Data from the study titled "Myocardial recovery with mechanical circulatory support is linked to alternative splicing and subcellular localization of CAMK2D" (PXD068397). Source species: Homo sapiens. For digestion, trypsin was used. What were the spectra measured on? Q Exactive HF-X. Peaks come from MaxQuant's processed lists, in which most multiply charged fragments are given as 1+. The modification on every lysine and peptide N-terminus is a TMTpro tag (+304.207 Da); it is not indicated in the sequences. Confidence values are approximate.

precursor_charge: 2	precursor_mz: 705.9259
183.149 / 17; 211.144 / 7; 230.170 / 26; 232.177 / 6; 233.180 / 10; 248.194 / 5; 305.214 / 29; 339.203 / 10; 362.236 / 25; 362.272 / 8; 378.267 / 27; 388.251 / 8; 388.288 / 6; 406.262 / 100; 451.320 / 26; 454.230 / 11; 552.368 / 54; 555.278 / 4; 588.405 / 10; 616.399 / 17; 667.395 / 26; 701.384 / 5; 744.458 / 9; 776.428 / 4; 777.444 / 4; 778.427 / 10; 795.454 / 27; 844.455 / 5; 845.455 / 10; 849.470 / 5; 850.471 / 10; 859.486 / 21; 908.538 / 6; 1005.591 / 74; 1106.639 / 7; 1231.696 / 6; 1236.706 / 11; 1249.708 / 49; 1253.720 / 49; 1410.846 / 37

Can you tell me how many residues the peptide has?
Its length is 7 residues.

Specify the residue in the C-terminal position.
Lysine (K)

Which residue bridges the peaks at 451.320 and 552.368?
Difference 101.048, in line with threonine (T) (residue mass 101.048).

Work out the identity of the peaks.
183.149 is int PI-CO; 211.144 is int PI; 305.214 is whole tag; 339.203 is int PIQ; 378.267 is a1; 406.262 is b1; 451.320 is y1; 454.230 is int PIQD; 552.368 is y2; 555.278 is int PIQDT; 588.405 is a3; 616.399 is b3; 667.395 is y3; 744.458 is b4; 777.444 is y4-H2O; 778.427 is y4-NH3; 795.454 is y4; 859.486 is b5; 908.538 is y5; 1005.591 is y6; 1410.846 is p

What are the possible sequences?
TPIQDTK
Assignment confidence: firm, 99%